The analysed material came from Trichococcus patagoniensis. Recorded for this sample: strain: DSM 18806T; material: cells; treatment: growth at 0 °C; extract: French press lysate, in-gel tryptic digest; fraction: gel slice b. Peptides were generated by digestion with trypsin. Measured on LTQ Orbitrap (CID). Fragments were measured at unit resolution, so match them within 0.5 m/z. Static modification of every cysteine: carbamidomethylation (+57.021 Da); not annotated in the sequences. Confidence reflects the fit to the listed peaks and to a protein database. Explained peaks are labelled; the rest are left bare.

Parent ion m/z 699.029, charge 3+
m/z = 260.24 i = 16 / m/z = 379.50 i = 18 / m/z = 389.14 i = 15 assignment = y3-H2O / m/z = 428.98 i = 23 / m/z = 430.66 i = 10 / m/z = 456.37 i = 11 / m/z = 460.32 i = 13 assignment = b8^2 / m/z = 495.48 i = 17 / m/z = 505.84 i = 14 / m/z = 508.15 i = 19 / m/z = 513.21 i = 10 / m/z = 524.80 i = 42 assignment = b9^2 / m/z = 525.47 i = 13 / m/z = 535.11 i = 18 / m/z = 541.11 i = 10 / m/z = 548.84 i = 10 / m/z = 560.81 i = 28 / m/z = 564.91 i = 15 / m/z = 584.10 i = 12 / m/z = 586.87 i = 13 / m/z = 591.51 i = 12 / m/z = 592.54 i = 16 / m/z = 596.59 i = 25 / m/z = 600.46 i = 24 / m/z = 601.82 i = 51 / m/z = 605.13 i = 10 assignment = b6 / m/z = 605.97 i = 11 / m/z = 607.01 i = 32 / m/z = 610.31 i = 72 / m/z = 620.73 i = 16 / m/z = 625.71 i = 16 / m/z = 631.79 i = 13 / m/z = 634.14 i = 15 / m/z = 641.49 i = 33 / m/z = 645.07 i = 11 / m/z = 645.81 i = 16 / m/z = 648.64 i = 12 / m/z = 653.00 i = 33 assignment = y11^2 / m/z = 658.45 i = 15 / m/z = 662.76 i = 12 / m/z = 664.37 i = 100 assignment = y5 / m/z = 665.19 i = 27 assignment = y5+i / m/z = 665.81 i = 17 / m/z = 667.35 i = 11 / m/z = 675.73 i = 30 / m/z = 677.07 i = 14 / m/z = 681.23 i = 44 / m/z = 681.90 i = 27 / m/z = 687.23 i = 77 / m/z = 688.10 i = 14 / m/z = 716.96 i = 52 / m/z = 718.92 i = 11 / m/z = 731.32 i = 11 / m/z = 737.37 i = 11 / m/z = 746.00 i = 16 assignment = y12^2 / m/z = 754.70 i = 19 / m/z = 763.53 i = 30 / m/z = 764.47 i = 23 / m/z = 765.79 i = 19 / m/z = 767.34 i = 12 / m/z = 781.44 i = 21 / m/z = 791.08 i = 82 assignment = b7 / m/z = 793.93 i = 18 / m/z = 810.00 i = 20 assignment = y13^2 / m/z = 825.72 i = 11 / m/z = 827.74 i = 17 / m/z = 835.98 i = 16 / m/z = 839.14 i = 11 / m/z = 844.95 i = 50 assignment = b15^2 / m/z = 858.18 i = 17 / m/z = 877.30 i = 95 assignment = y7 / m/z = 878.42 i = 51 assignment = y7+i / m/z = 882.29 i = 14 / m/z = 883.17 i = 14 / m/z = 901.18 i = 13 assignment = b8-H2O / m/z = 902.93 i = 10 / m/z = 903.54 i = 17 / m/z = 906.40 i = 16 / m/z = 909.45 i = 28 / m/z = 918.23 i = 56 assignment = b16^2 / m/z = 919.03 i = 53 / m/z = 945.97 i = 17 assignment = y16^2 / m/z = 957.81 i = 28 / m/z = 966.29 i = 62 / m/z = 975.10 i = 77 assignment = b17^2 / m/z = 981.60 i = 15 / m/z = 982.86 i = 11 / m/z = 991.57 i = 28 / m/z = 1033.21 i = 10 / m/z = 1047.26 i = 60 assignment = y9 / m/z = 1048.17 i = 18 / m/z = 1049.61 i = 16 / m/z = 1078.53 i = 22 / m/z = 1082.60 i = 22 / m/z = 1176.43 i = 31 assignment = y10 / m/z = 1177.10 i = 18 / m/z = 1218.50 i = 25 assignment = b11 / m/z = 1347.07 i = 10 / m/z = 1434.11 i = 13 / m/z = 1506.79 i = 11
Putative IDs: {"GFKGSQWQEGINVQEFIK": "99%"}
Chemical formula: C96H143N25O28
Matched intensity: 34%
Cleavages seen: 11 of 17
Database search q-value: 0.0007
Protein: Formate acetyltransferase (C8U37_10680, A0A2T5IM95)
Neutral mass: 2094.065 Da
Order not fixed by the main ion series: G1-F2, K3-S5, G10-I11, N12-V13, Q14-E15